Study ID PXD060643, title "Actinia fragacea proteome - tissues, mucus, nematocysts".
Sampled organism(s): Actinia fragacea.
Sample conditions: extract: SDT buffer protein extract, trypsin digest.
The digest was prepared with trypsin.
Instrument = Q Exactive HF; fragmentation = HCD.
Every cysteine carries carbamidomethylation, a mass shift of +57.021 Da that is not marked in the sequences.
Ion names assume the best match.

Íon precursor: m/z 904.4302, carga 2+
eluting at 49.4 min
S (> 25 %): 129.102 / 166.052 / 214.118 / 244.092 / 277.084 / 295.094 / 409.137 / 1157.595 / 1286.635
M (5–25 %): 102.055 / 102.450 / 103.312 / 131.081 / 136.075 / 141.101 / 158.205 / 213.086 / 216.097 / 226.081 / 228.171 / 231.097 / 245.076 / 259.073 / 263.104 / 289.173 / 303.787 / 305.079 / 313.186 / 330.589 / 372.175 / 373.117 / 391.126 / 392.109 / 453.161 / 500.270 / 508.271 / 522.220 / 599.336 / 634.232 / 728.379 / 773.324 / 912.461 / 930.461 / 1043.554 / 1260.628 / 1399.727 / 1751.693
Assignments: 102.055 [immonium E]; 166.052 [y1]; 216.097 [internal NE-CO]; 226.081 [internal NE-H2O]; 228.171 [b2]; 231.097 [y2-CH4SO]; 244.092 [internal NE]; 277.084 [y2-H2O]; 295.094 [y2]; 372.175 [internal EEL]; 391.126 [y3-H2O]; 392.109 [y3-NH3]; 409.137 [y3]; 500.270 [internal KEEL]; 522.220 [y4]; 599.336 [b5]; 634.232 [y5-NH3]; 728.379 [b6]; 912.461 [b8-H2O]; 930.461 [b8]; 1043.554 [b9]; 1157.595 [b10]; 1286.635 [b11]; 1399.727 [b12]
Sequence: VKEELETTLNELNEM(ox) - 99%
Modifications: oxidation on M15; Elemental formula: C75H126N18O31S; Theoretical neutral mass: 1806.8557 Da; Matched intensity: 65%; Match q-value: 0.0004; Source protein: Tropomyosin-like (LOC116303629, A0A6P8IPS3); Position in protein: 228-242; Order taken from the database: V1-K2, E3-L5